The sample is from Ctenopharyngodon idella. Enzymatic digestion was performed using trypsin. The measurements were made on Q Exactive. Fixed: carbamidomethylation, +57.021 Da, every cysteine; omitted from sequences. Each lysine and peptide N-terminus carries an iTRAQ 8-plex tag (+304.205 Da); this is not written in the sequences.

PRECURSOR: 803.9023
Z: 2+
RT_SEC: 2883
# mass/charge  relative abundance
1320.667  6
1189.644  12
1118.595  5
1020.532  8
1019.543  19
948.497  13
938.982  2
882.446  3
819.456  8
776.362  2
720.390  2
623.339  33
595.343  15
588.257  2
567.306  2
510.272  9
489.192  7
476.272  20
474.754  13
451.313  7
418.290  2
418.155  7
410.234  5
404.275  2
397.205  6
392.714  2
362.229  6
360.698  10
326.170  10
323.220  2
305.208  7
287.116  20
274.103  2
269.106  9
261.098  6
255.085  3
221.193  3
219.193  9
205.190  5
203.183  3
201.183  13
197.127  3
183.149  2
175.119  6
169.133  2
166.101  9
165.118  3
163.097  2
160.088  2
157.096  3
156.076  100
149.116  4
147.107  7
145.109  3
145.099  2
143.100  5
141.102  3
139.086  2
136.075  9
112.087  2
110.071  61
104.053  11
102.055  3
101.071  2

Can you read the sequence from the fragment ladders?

Precursor neutral mass is 1605.790 Da (m/z 803.9023, charge state 2+).

y series, C-terminal residue first, counted from water plus a proton (19.018):
y1 156.076: +137.058 = H
y2 287.116: +131.040 = M
y3 418.155: +131.039 = M
y4 489.192: +71.037 = A
y5 588.257: +99.065 = V
From: last y ion; to: whole peptide (MH+); difference: 1018.54 = an unread stretch

For the b series, read from the N-terminus and start from a proton (1.007):
b1 362.229: +361.222 = G with the terminal +304.21
b2 476.272: +114.043 = N
b3 623.339: +147.067 = F
b4 720.390: +97.051 = P
b5 819.456: +99.066 = V
b6 948.497: +129.041 = E
b7 1019.543: +71.046 = A
b8 1118.595: +99.052 = V
b9 1189.644: +71.049 = A
b10 1320.667: +131.023 = M
Interval from the last b ion to the full peptide (MH+ less H2O): 268.12 = an unread stretch

Assigned peptide GNFPVEAVAMMH, theoretical mass 1605.795 Da.

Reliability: almost certain, 99%
Marked peaks:
102.055: E immonium
104.053: M immonium
110.071: H immonium
156.076: y1+
169.133: internal PV-CO
197.127: internal PV
269.106: y2-H2O+
287.116: y2+
305.208: tag ion
326.170: internal PVE
362.229: b1+
397.205: internal PVEA
418.155: y3+
476.272: b2+
489.192: y4+
567.306: internal PVEAVA
588.257: y5+
595.343: a3+
623.339: b3+
720.390: b4+
819.456: b5+
948.497: b6+
1019.543: b7+
1118.595: b8+
1189.644: b9+
1320.667: b10+